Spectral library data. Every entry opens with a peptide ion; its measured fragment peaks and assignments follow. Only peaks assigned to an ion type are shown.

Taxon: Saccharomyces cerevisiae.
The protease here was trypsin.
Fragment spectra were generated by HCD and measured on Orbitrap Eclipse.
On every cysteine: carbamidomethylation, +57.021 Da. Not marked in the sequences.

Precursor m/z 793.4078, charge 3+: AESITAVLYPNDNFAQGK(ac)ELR
<peaks>
173.092(0.17) a2
173.128(0.08) int. SI-CO
175.119(0.18) y1
201.087(0.23) b2
201.123(0.10) int. SI
212.103(0.15) int. PN
249.160(0.27) int. LY-CO
270.109(0.26) b3-H2O
272.161(0.13) int. TAV
277.155(0.09) int. LY
284.198(0.13) int. AVL
288.120(0.18) b3
288.204(0.14) y2
327.130(0.18) int. PND
373.208(0.08) int. SITA
383.193(0.10) b4-H2O
385.245(0.09) int. ITAV
417.246(0.17) y3
441.174(0.19) int. PNDN
484.241(0.08) b5-H2O
555.278(0.17) b6-H2O
587.352(0.08) y4
588.242(0.10) int. PNDNF
644.373(0.77) y5
654.346(0.17) b7-H2O
672.357(0.13) b7
707.345(0.25) y12-NH3++
715.856(0.77) y12++
755.408(0.11) y6-NH3
767.430(0.09) b8-H2O
772.432(0.66) y6
788.875(0.08) y13-NH3++
789.377(0.11) y13-NH3++ iso1
797.388(0.30) y13++
843.470(1.00) y7
990.539(0.32) y8
1104.581(0.25) y9
1219.608(0.23) y10
1333.654(0.22) y11
1413.683(0.15) y12-NH3
1430.707(0.65) y12
1593.771(0.10) y13
</peaks>
Confidence in the match: almost certain, 99%

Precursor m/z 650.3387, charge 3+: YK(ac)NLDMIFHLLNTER
<peaks>
175.120(0.40) y1
334.176(0.81) b2
343.161(0.32) int. NLD
441.744(0.46) y7++
448.221(0.19) b3
474.204(0.26) int. NLDM
515.278(0.19) y8++
519.255(0.39) y4
632.337(0.60) y5
694.856(0.33) y11++
745.421(1.00) y6
808.417(0.81) y13++
882.480(0.77) y7
1029.547(0.74) y8
1388.705(0.31) y11
</peaks>
Confidence in the match: almost certain, 98%

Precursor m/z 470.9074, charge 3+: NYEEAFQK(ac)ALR
<peaks>
126.092(0.29) K(ac)-NH3 immonium
136.076(0.23) Y immonium
143.118(0.04) K(ac) immonium
158.093(0.04) y1-NH3
175.120(0.33) y1
231.099(0.06) int. EE-CO
241.083(0.06) int. EE-H2O
242.151(0.04) int. K(ac)A
250.119(0.44) a2
259.093(0.10) int. EE
261.088(0.07) b2-NH3
265.119(0.05) int. YE-CO
265.177(0.05) y4++
271.177(0.06) y2-NH3
276.135(0.08) int. FQ
278.115(0.20) b2
288.204(0.28) y2
293.115(0.08) int. YE
299.173(0.03) int. QK(ac)
312.120(0.09) int. EEA-H2O
320.695(0.03) y5-NH3++
329.207(0.04) y5++
330.130(0.15) int. EEA
342.214(0.04) y3-NH3
359.241(0.78) y3
390.131(0.04) b3-NH3
402.741(0.04) y6++
407.157(0.16) b3
422.157(0.05) int. YEE
493.194(0.04) int. YEEA
512.321(0.04) y4-NH3
519.174(0.05) b4-NH3
529.347(1.00) y4
536.200(0.16) b4
579.243(0.03) a5
589.227(0.03) b5-H2O
590.213(0.05) b5-NH3
607.238(0.14) b5
640.380(0.45) y5-NH3
657.406(0.55) y5
787.448(0.04) y6-NH3
804.473(0.16) y6
875.511(0.13) y7
1004.553(0.04) y8
</peaks>
Confidence in the match: almost certain, 99%

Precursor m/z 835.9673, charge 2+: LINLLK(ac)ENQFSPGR
<peaks>
175.119(0.11) y1
199.181(0.29) a2
200.140(0.15) int. IN-CO
227.176(0.16) b2
228.135(0.19) int. IN
284.198(0.05) int. LK(ac)
300.156(0.03) int. K(ac)E
312.168(0.03) y3-NH3
313.224(0.03) a3
329.194(0.47) y3
341.219(0.72) b3
397.282(0.04) int. LLK(ac)
413.240(0.03) int. LK(ac)E
414.199(0.03) int. K(ac)EN
416.226(0.30) y4
426.309(0.11) a4
437.277(0.03) b4-NH3
454.303(0.27) b4
511.325(0.06) int. NLLK(ac)
539.393(0.03) a5
563.295(0.17) y5
567.388(0.04) b5
674.328(0.03) y6-NH3
691.354(0.09) y6
737.493(0.04) b6
788.369(0.03) y7-NH3
805.397(0.31) y7
916.428(0.05) y8-H2O
917.418(0.06) y8-NH3
934.439(0.57) y8
1086.538(0.03) y9-H2O
1087.524(0.06) y9-NH3
1104.544(1.00) y9
1200.608(0.04) y10-NH3
1217.630(0.66) y10
1330.714(0.22) y11
1427.731(0.05) y12-NH3
1444.759(0.32) y12
</peaks>
Confidence in the match: almost certain, 99%